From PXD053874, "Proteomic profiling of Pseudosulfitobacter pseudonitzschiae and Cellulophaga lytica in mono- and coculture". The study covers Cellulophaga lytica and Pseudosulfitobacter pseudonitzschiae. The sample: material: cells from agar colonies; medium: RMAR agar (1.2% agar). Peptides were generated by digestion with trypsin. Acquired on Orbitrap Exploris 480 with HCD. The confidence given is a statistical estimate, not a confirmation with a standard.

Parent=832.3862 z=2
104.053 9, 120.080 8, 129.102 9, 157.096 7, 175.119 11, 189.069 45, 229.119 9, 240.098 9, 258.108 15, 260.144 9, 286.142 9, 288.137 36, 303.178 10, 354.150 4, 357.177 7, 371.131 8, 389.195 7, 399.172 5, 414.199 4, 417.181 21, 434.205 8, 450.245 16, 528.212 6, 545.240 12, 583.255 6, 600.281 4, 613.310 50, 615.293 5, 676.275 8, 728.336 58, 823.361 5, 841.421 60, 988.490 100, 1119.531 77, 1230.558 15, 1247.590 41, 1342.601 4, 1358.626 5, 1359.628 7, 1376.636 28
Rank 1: MGVEQMFIDYFQR
Confidence: confident
Other candidates: none found
Modifications: none | Calculated monoisotopic mass: 1662.7534 Da | Precursor error: +2.7 ppm | Bond coverage: 11 of 12 | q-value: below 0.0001 | From protein: Amidohydrolase (Celly_0272, F0RH69) | Organism: Cellulophaga lytica
Interpreted peaks:
ion	m/z
y1	175.119
y2	303.178
y3	450.245
y4	613.310
y5	728.336
y6	841.421
y7	988.490
y8	1119.531
y9	1247.590
y10	1376.636
b2	189.069
b3	288.137
b4	417.181
b5	545.240
b6	676.275
y9-NH3	1230.558
y9-H2O(2+)	615.293
y10-H2O	1358.626
b4-H2O	399.172
b5-NH3	528.212
a3	260.144
GV-CO internal	129.102
GV internal	157.096
VE internal	229.119
EQ-H2O internal	240.098
EQ internal	258.108
GVE internal	286.142
VEQ internal	357.177
GVEQ internal	414.199
immonium M	104.053
immonium F	120.080
y10-H2O+i	1359.628